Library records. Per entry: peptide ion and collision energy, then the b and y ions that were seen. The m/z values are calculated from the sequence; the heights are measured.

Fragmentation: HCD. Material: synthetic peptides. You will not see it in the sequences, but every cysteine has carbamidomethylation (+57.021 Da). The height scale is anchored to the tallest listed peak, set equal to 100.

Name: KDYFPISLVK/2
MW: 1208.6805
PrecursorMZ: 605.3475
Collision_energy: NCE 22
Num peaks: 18
147.113 28 y1
244.129 25 b2
246.181 12 y2
359.265 4 y3
407.193 12 b3
446.297 7 y4
482.761 2 b8++
532.295 5 b9++
554.261 28 b4
559.381 2 y5
651.314 2 b5
656.434 59 y6
764.398 4 b6
803.503 21 y7
964.514 17 b8
966.566 39 y8
1063.582 29 b9
1081.593 100 y9

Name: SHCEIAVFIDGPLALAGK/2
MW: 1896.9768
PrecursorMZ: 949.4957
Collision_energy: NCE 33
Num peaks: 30
147.113 5 y1
204.134 19 y2
225.098 100 b2
275.171 26 y3
385.129 45 b3
388.255 23 y4
459.293 18 y5
514.171 68 b4
572.377 1 y6
615.285 4 b11++
627.255 45 b5
663.811 5 b12++
669.429 14 y7
698.293 60 b6
720.353 6 b13++
726.451 65 y8
797.361 46 b7
841.478 27 y9
905.980 2 y17++
954.562 22 y10
1057.514 10 b9
1101.630 48 y11
1172.541 7 b10
1200.699 21 y12
1229.562 12 b11
1271.736 31 y13
1384.820 10 y14
1510.736 4 b14
1513.862 7 y15
1623.820 1 b15

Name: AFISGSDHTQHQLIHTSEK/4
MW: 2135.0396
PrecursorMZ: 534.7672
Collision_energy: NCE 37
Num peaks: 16
147.113 48 y1
219.113 100 b2
363.187 41 y3
464.235 62 y4
546.793 10 y9++
573.280 14 y15+++
601.294 71 y5
602.291 53 y16+++
714.378 52 y6
729.876 28 y12++
827.462 49 y7
830.906 7 y14++
859.416 34 y15++
902.932 53 y16++
955.521 22 y8
1092.580 22 y9

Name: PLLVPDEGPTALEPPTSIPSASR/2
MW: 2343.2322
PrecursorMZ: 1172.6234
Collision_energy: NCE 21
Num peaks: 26
175.119 2 y1
211.144 2 b2
262.151 1 y2
324.228 26 b3
423.297 51 b4
517.273 39 y5
520.349 2 b5
635.376 5 b6
717.389 2 y7
764.419 11 b7
821.440 5 b8
915.489 2 y9
961.479 100 y19++
1011.013 18 y20++
1012.542 79 y10
1067.555 8 y21++
1090.578 5 b11
1141.585 15 y11
1203.662 11 b12
1254.669 8 y12
1332.705 57 b13
1523.806 9 y15
1580.828 12 y16
1709.870 5 y17
1827.974 17 b18
1921.950 47 y19

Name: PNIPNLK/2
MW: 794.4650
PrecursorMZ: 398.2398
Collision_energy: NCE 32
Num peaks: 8
147.113 42 y1
212.103 85 b2
260.197 15 y2
325.187 42 b3
374.240 7 y3
471.293 100 y4
584.377 17 y5
698.420 24 y6

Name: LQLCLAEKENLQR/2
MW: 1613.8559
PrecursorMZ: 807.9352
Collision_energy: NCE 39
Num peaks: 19
175.119 30 y1
242.150 100 b2
303.178 10 y2
355.234 13 b3
394.225 3 y6++
416.262 7 y3
494.265 2 y8++
515.265 3 b4
530.305 29 y4
550.807 1 y9++
630.822 5 y10++
659.347 19 y5
687.364 2 y11++
787.442 36 y6
916.485 29 y7
987.522 55 y8
1100.606 31 y9
1260.636 32 y10
1373.721 24 y11

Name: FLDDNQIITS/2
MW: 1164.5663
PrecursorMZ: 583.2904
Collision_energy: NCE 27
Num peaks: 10
106.050 14 y1
207.098 100 y2
261.160 14 b2
320.182 7 y3
376.187 5 b3
491.214 3 b4
605.257 4 b5
733.315 47 b6
846.399 48 b7
959.483 20 b8

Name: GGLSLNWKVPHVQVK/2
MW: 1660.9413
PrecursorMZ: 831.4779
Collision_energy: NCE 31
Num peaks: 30
147.113 5 y1
228.134 14 b3
246.181 7 y2
315.166 17 b4
374.240 15 y3
428.250 5 b5
473.308 14 y4
542.293 5 b6
560.835 2 y9++
595.327 18 b11++
610.367 8 y5
617.856 5 y10++
644.862 10 b12++
674.398 7 y11++
707.420 100 y6
708.891 24 b13++
717.914 11 y12++
728.373 12 b7
758.425 15 b14++
806.488 32 y7
856.468 4 b8
934.583 28 y8
955.536 36 b9
1120.663 18 y9
1189.648 8 b11
1234.705 18 y10
1288.716 10 b12
1347.790 4 y11
1416.775 3 b13
1434.822 3 y12

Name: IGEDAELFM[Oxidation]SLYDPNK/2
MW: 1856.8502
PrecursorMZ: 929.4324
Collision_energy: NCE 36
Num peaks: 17
147.113 7 y1
171.113 16 b2
261.156 20 y2
300.155 6 b3
358.208 100 y3
415.182 7 b4
473.235 24 y4
486.219 7 b5
615.262 8 b6
636.299 14 y5
728.346 1 b7
749.383 5 y6
836.415 17 y7
844.380 2 y14++
983.450 7 y8
1130.519 8 y9
1243.603 5 y10

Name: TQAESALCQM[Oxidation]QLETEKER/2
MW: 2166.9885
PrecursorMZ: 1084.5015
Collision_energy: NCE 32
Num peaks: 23
175.119 40 y1
230.114 100 b2
301.151 54 b3
304.162 23 y2
430.193 30 b4
432.257 46 y3
517.225 11 b5
561.299 23 y4
588.262 35 b6
662.347 66 y5
701.346 25 b7
790.874 8 y12++
791.389 69 y6
826.393 9 y13++
869.909 28 y14++
904.473 44 y7
934.430 7 y15++
969.948 32 y16++
1032.532 40 y8
1179.567 27 y9
1307.626 35 y10
1467.657 38 y11
1580.741 19 y12

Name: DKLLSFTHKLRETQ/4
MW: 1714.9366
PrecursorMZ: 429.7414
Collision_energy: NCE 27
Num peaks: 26
147.076 49 y1
244.129 30 b2
248.124 3 y2
279.168 9 b5++
338.189 6 y8+++
357.213 57 b3
387.212 10 y9+++
387.727 3 y6++
403.226 2 b7++
416.223 21 y10+++
453.917 4 y11+++
456.257 40 y7++
470.297 41 b4
490.281 5 b12+++
491.612 9 y12+++
506.780 91 y8++
523.963 26 b13+++
533.268 7 y4
557.329 52 b5
580.315 67 y9++
623.831 100 y10++
646.352 13 y5
680.373 9 y11++
704.398 6 b6
774.447 17 y6
911.506 2 y7

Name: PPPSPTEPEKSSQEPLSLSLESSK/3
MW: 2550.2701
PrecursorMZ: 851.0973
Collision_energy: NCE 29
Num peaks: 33
147.113 3 y1
195.113 6 b2
234.145 5 y2
321.177 10 y3
379.198 4 b4
450.219 5 y4
530.798 6 y10++
563.304 3 y5
574.285 1 b11++
577.298 2 b6
650.336 9 y6
681.830 1 b13++
706.341 12 b7
746.352 6 b14++
763.420 5 y7
794.878 2 b15++
803.393 2 b8
810.428 2 y15++
850.452 10 y8
851.420 100 b16++
923.476 4 y17++
932.436 6 b9
963.536 4 y9
1038.521 1 y19++
1060.589 35 y10
1087.047 8 y20++
1130.563 2 y21++
1179.090 12 y22++
1189.631 7 y11
1227.616 3 y23++
1317.690 2 y12
1404.722 2 y13
1491.754 5 y14

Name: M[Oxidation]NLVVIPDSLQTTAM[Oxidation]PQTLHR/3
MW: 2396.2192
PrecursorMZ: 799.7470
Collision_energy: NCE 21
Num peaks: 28
175.119 3 y1
262.086 37 b2
312.178 3 y2
375.170 65 b3
376.214 2 y6++
425.262 2 y3
474.238 46 b4
485.250 1 y8++
526.310 1 y4
535.774 1 y9++
573.307 18 b5
586.298 2 y10++
650.327 3 y11++
686.391 15 b6
750.385 5 y13++
751.421 12 y6
856.425 80 y15++
898.456 3 y7
898.470 3 b8
912.967 54 y16++
962.501 100 y17++
969.493 4 y8
1012.036 74 y18++
1068.578 16 y19++
1070.541 2 y9
1125.599 2 y20++
1171.589 3 y10
1299.647 3 y11

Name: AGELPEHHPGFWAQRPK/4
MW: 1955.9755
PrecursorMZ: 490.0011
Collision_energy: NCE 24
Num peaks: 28
129.066 10 b2
147.113 5 y1
244.166 1 y2
258.108 19 b3
362.866 5 y9+++
371.193 5 b4
436.206 1 b8++
453.547 1 b12+++
454.239 6 y11+++
468.245 7 b5
495.269 1 y8++
528.325 3 y4
529.604 100 y13+++
543.796 16 y9++
567.299 37 y14+++
571.946 2 b15+++
599.362 4 y5
604.297 15 b16+++
610.313 16 y15+++
612.325 3 y10++
629.320 49 y16+++
679.817 2 b12++
680.855 4 y11++
734.347 3 b7
745.376 3 y12++
785.442 2 y6
793.902 16 y13++
850.444 2 y14++